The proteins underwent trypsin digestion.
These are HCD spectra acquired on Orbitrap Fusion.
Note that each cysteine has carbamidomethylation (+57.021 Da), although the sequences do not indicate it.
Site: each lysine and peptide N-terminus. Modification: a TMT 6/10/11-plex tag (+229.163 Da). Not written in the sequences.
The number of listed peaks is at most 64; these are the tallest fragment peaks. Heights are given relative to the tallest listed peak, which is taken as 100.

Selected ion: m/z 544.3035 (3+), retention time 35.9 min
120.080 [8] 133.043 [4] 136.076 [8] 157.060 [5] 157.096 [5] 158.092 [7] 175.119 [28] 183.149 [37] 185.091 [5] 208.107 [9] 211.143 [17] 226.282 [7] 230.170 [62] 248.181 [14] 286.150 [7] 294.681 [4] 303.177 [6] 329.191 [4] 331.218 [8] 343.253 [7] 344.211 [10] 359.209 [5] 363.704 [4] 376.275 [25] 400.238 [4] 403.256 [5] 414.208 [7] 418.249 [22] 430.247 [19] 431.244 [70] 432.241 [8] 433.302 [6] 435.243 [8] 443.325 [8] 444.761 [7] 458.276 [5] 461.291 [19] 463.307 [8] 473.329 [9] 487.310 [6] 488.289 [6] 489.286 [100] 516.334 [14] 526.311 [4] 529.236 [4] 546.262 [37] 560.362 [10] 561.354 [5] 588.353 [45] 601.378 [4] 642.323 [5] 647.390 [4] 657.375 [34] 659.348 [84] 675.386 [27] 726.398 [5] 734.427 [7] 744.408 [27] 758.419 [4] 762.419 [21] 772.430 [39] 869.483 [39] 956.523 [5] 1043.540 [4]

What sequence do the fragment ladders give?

Precursor m/z 544.3035, charge 3+, neutral mass 1629.889 Da.

y ladder as read from the C-terminus, with water plus a proton (19.018) as the base:
y1 175.119: +156.101 = R
y2 303.177: +128.058 = Q
y4 546.262: +243.085 = a gap (could be D + Q, or E + N, or G + W, in either order)
y5 659.348: +113.086 = L/I
y6 772.430: +113.082 = L/I
y7 869.483: +97.053 = P
y8 956.523: +87.040 = S
y9 1043.540: +87.017 = S
From the last y ion to the whole peptide (MH+): 587.36 = a gap of unknown composition

b series from the N-terminal end, starting value H+ (1.007):
b1 331.218: +330.211 = T with the terminal +229.16
b2 418.249: +87.031 = S
b3 489.286: +71.037 = A
b4 588.353: +99.067 = V
b5 675.386: +87.033 = S
b6 762.419: +87.033 = S

The steps fix TSAVSSPLL[243.085 Da]QR, where a mass stands for residues that they leave open. Leu and Ile weigh the same, so both are written L.

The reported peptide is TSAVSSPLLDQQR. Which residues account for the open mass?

The gap of 243.085 is DQ, calculated 243.086.
Peptide mass: 1629.889 Da (calculated).

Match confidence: 0.99
Annotation: {"175.12": "y1", "303.18": "y2", "546.26": "y4", "659.35": "y5", "772.43": "y6", "869.48": "y7", "435.24": "y7(2+)", "956.52": "y8", "1043.54": "y9", "331.22": "b1", "418.25": "b2", "489.29": "b3", "588.35": "b4", "675.39": "b5", "762.42": "b6", "158.09": "y1-NH3", "286.15": "y2-NH3", "414.21": "y3-NH3", "529.24": "y4-NH3", "642.32": "y5-NH3", "400.24": "b2-H2O", "657.38": "b5-H2O", "744.41": "b6-H2O", "461.29": "a3", "560.36": "a4", "647.39": "a5", "734.43": "a6", "157.10": "int SP-CO", "183.15": "int PL-CO", "185.09": "int SP", "211.14": "int PL", "230.17": "whole tag"}